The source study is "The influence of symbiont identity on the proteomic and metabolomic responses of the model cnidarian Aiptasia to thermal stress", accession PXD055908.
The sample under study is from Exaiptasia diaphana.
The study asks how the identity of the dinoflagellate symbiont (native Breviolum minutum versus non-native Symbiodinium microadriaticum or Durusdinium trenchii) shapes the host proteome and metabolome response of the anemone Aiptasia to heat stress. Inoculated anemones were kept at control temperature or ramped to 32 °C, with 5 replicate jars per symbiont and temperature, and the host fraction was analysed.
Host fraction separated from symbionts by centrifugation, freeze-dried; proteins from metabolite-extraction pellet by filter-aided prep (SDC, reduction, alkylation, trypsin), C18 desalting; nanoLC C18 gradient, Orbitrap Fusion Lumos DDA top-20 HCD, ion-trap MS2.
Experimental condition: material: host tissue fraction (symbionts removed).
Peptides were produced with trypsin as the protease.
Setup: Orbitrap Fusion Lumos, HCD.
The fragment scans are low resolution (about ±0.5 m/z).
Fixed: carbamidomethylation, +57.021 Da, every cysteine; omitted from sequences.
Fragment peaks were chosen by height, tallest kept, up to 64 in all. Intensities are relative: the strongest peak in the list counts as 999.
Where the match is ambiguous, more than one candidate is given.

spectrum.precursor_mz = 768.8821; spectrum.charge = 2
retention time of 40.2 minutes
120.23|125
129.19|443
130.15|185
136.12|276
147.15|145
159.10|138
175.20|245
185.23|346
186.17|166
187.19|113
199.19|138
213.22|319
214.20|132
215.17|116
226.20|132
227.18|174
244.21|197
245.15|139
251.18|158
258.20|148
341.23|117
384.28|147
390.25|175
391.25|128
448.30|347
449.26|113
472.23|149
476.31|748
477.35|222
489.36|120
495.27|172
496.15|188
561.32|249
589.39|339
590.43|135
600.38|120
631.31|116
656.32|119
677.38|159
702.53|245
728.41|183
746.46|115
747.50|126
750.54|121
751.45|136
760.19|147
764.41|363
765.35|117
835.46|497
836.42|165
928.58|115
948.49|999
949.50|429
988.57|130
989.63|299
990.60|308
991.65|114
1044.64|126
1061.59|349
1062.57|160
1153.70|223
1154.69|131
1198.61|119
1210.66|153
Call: (pyro)-QVQHILASTSPCGR (prob. 99%)
Mods: cyclisation to pyroglutamate on the N-terminus; Molecular formula: C64H105N21O21S; Monoisotopic mass: 1535.7515 Da; Error: -1.2 ppm; Share of listed intensity explained: 46%; Bonds covered: 8 of 13; Protein's organism: Exaiptasia diaphana; Measured neutral mass: 1535.750 Da; Residues the ladder does not order: Q1-Q3, T9-S10, P11-G13
Interpreted peaks:
  948.49 y9
  476.31 b4
  835.46 y8
  949.50 y9 M+1
  764.41 y7
  1061.59 y10
  448.30 a4
  589.39 b5
  561.32 a5
  702.53 b6
  175.20 y1
  477.35 b4 M+1
  836.42 y8 M+1
  1062.57 y10 M+1
  677.38 y6
  472.23 y4-NH3
  760.19 precursor-H2O++
  590.43 b5 M+1
  489.36 y4
  1198.61 y11
  765.35 y7 M+1